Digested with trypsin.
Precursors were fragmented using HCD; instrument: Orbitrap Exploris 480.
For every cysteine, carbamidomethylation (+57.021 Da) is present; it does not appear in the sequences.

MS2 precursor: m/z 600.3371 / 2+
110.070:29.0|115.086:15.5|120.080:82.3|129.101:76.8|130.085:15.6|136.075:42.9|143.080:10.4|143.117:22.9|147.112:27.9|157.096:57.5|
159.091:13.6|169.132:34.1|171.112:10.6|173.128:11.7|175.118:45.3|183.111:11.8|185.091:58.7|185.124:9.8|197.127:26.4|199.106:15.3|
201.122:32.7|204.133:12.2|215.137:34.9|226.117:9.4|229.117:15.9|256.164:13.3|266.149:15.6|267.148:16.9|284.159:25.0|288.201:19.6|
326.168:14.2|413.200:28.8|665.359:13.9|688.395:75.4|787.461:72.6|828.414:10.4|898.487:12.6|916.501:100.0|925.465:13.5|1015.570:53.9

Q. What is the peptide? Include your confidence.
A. SPVEVSAEILR
Confidence in the match: almost certain

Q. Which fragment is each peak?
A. a2 at 157.096, PV-CO internal at 169.132, y1 at 175.118, b2 at 185.091, PV internal at 197.127, VE-CO internal at 201.122, VE internal at 229.117, a3 at 256.164, b3-H2O at 266.149, b3 at 284.159, y2 at 288.201, PVE internal at 326.168, b4 at 413.200, y6 at 688.395, y7 at 787.461, y8-H2O at 898.487, y8 at 916.501, y9 at 1015.570

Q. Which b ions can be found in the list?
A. b2, b3 and b4.

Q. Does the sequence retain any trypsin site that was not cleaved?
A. No, none.

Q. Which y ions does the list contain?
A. y1, y2, y6, y7, y8 and y9.

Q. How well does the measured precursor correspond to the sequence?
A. Since the calculated m/z is 600.3352, the error works out to +3.2 ppm.